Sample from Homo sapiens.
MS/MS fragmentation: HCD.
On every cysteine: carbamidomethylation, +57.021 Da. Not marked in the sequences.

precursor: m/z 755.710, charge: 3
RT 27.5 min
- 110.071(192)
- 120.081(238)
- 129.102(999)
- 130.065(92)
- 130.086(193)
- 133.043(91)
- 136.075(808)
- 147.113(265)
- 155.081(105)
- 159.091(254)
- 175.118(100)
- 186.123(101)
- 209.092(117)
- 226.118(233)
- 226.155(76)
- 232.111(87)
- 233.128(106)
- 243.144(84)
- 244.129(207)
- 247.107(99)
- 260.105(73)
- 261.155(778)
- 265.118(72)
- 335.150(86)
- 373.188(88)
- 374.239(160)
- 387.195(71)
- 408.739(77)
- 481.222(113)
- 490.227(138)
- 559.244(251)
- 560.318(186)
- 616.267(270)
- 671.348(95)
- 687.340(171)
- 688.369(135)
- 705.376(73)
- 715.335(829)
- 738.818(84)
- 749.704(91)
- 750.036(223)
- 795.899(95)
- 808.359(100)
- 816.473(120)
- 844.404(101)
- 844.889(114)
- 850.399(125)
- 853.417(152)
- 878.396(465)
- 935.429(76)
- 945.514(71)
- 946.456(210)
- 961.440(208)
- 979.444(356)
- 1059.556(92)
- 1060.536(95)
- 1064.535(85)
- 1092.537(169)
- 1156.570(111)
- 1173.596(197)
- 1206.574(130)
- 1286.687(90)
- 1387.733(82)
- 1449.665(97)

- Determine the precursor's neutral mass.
  (m/z − 1.00728) × 3 = 2264.108 Da.

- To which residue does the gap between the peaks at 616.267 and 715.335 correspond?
  They sit 99.068 apart, and that matches valine (V) (residue mass 99.068).

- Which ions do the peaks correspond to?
  147.113 -> y1 +K; 261.155 -> y2 +N; 374.239 -> y3 +I; 560.318 -> y4 +W; 688.369 -> y5 +Q; 816.473 -> y6 +K; 408.739 -> y6++; 945.514 -> y7 +E; 1059.556 -> y8 +N; 1173.596 -> y9 +N; 1286.687 -> y10 +L; 1387.733 -> y11 +T; 387.195 -> b3 +RTE; 559.244 -> b5 +GD; 616.267 -> b6 +G; 715.335 -> b7 +V; 878.396 -> b8 +Y; 979.444 -> b9 +T; 490.227 -> b9++; 1092.537 -> b10 +L; 1206.574 -> b11 +N; 1449.665 -> b13 +NE; 853.417 -> b15++ +KQ; 946.456 -> b16++ +W; 129.102 -> y1-H2O; 130.086 -> y1-NH3; 243.144 -> y2-H2O; 244.129 -> y2-NH3; 671.348 -> y5-NH3; 1156.570 -> y9-NH3; 961.440 -> b9-H2O; 481.222 -> b9-H2O++; 844.404 -> b15-H2O++; 844.889 -> b15-NH3++; 687.340 -> a7; 850.399 -> a8; 1064.535 -> a10; 749.704 -> prec-H2O+++; 750.036 -> prec-NH3+++; 247.107 -> int. YT-H2O; 265.118 -> int. YT; 136.075 -> Imm-Y; 159.091 -> Imm-W

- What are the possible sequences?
  RTEGDGVYTLNNEKQWINK
Reliability: probable, 90%

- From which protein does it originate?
  Haptoglobin (HP, P00738), residues 118 to 136.

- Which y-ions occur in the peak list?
  y1, y2, y3, y4, y5, y6, y7, y8, y9, y10 and y11.

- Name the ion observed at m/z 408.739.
  Ion: y6++. m/z: 408.739. Corresponds to the last 6 residues (KQWINK), charge 2+.

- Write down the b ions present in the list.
  b3, b5, b6, b7, b8, b9, b10, b11, b13, b15 and b16.